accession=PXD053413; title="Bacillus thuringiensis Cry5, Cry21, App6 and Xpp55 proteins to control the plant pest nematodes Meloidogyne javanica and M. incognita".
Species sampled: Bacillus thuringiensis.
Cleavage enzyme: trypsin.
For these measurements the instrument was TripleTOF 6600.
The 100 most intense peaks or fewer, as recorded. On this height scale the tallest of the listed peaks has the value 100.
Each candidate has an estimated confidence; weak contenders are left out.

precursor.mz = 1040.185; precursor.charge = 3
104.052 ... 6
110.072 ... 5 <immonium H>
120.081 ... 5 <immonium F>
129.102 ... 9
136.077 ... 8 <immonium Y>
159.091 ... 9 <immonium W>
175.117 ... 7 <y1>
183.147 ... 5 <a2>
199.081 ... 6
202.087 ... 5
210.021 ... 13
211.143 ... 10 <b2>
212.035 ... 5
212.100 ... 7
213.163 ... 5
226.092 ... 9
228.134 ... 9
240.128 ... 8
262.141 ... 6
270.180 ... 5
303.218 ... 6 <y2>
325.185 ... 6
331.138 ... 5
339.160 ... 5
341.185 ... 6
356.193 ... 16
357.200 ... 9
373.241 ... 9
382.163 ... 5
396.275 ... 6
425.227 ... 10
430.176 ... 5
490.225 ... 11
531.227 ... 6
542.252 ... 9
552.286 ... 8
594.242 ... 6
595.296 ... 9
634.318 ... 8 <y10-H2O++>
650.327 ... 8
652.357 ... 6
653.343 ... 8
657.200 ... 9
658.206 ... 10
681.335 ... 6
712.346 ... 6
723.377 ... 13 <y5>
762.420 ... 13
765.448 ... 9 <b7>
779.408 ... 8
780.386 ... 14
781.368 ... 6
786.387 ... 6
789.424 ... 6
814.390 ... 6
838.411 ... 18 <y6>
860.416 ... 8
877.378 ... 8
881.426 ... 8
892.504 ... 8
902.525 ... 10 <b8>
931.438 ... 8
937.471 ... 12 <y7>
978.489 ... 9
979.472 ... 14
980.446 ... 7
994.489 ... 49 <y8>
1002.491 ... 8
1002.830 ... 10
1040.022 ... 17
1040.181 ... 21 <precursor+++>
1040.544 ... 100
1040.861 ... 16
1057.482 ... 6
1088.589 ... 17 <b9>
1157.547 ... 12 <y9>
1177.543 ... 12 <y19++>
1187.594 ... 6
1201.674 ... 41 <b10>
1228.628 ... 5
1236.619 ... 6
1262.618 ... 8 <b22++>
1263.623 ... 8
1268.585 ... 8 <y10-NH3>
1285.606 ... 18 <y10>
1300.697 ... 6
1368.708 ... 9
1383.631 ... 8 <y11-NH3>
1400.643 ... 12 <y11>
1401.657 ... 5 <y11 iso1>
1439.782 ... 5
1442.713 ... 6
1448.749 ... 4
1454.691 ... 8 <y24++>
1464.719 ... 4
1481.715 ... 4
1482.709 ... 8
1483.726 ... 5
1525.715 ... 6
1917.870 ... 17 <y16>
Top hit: IPVIENVHWLPFDGTDQYGVDQYEKR, 99%
Modified residues: none
Calculated monoisotopic mass: 3117.5196 Da
Bonds covered: 15 of 25
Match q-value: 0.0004
Observed mass: 3117.533 Da